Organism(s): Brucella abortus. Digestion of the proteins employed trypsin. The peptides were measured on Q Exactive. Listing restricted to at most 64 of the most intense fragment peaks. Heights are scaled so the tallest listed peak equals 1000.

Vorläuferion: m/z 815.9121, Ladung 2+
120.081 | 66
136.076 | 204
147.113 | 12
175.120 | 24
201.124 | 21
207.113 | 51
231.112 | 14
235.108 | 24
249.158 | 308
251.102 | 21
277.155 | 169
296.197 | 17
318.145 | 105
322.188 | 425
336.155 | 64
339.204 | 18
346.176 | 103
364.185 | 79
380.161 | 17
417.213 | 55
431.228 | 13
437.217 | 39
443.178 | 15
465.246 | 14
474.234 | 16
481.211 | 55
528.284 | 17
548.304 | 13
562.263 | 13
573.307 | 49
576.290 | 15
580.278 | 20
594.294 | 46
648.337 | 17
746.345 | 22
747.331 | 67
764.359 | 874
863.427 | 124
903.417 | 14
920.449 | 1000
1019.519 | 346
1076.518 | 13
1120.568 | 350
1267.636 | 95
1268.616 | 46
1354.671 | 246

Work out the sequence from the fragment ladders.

The precursor is at m/z 815.9121, its charge is 2+, and its neutral mass is 1629.810 Da.

y-ion series, C-terminus onward, starting at 19.018 (water plus a proton):
y1 175.120: +156.102 = R
y2 322.188: +147.068 = F
y3 437.217: +115.029 = D
y ion 764.359: +327.142 = unidentified residues
y ion 863.427: +99.068 = V
y ion 920.449: +57.022 = G
y ion 1019.519: +99.070 = V
y ion 1120.568: +101.049 = T
y ion 1267.636: +147.068 = F
y ion 1354.671: +87.035 = S
Beyond the last y ion, up to the whole peptide (MH+): 276.15 = a mass that would fit L/I + Y

With a proton (1.007) as the starting point, the b ladder from the N-terminus reads:
b2 277.155: +276.148 = a mass that would fit L/I + Y
b3 364.185: +87.030 = S

Combined: <276.148>SFTVGV<327.142>DFR. These steps give only the mass of each gap.

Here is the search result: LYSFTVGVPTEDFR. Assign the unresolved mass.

The gap of 276.148 is LY, calculated 276.147.
The gap of 327.142 is PTE, calculated 327.143.
Whole peptide: calculated 1629.804 Da, measured 1629.810.

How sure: secure
Matched peaks:
120.081  imm(F)
136.076  imm(Y)
175.120  y1
201.124  internal-TV
207.113  internal-SF-CO
235.108  internal-SF
249.158  a2
251.102  internal-YS
277.155  b2
318.145  internal-SFT-H2O
322.188  y2
336.155  internal-SFT
346.176  b3-H2O
364.185  b3
437.217  y3
443.178  internal-PTED
594.294  b5-H2O
746.345  y6-H2O
747.331  y6-NH3
764.359  y6
863.427  y7
903.417  y8-NH3
920.449  y8
1019.519  y9
1120.568  y10
1267.636  y11
1354.671  y12